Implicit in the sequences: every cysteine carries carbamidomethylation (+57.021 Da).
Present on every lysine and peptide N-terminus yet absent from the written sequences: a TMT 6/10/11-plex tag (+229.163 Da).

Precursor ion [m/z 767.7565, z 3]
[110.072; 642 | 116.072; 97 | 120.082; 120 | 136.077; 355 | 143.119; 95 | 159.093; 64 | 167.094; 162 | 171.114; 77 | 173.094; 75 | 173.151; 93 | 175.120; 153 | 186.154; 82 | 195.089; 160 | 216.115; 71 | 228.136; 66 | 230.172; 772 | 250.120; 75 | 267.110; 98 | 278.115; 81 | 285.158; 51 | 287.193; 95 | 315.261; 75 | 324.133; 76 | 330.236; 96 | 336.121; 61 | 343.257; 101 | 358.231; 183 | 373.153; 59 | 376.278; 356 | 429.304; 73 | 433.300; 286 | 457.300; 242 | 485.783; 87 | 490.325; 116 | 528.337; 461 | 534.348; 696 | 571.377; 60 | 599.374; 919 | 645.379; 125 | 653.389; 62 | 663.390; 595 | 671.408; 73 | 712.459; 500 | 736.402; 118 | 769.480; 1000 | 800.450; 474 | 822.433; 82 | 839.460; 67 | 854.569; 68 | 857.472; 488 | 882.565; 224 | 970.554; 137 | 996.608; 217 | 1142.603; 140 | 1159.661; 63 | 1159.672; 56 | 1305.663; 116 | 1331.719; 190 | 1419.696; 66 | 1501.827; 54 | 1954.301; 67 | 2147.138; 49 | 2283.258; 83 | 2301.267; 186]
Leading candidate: GAVAALGINYGDLGHQ(+0.98)TGK (prob. 0.99)
Modified residues: deamidation on Q16; Precursor mass error: -2.3 ppm; Intensity explained: 86%; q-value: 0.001; From protein: ABC transporter substrate-binding protein (H16_A1399, Q0KBT6); Species: Cupriavidus necator; Observed mass: 2300.248 Da; Residues the ladder does not order: G11-D12
Fragment matches:
376.278	y1
433.300	y2
534.348	y3
663.390	y4
800.450	y5
857.472	y6
970.554	y7
485.783	y7 2+
1142.603	y9
1305.663	y10
287.193	b1
358.231	b2
457.300	b3
528.337	b4
599.374	b5
712.459	b6
769.480	b7
882.565	b8
996.608	b9
1159.672	b10
1331.719	b12
1501.827	b14
645.379	y4-H2O
839.460	y6-H2O
330.236	a2
429.304	a3
571.377	a5
854.569	a8
2301.267	precursor
143.119	int(AV-CO)
167.094	int(GH-CO)
171.114	int(AV)
195.089	int(GH)
228.136	int(IN)
250.120	int(NY-CO)
267.110	int(HQ(+0.98))
278.115	int(NY)
285.158	int(GIN)
324.133	int(GHQ(+0.98))
336.121	int(YGD)
110.072	imm. H
136.077	imm. Y
230.172	tag ion

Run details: The analysed material came from Cupriavidus necator H16. Sample conditions: strain: H16; material: cells. Digested with trypsin. Acquisition instrument: Q Exactive. Processing: isotope clusters collapsed and converted to charge 1; other peaks left as measured.